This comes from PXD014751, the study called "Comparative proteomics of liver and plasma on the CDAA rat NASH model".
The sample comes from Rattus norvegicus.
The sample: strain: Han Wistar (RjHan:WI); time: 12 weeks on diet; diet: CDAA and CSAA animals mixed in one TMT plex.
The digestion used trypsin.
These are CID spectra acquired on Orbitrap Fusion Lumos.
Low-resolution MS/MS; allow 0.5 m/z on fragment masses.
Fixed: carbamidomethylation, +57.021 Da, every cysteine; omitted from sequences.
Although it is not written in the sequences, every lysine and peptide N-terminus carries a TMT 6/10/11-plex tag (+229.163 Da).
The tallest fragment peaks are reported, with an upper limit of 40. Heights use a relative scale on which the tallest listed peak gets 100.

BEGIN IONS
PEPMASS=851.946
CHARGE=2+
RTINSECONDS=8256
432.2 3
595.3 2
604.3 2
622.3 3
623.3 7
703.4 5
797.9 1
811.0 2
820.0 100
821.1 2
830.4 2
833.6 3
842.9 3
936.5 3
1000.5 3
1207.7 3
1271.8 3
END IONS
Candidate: SDTAVPM[+15.9949]PLLEER
Est. probability: 90%
Competing matches: none in contention
Modifications: oxidation on M7 | Chemical formula: C70[13C]4H124N17[15N]O25S | Theoretical neutral mass: 1701.8810 Da | Cleavages seen: 3 of 12 | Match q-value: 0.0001 | Species: Rattus norvegicus
Annotated peaks:
ion	m/z
b(2)	432.2
b(4)	604.3
b(5)	703.4
p-H2O 2+	842.9
y(8)	1000.5
y(11)	1271.8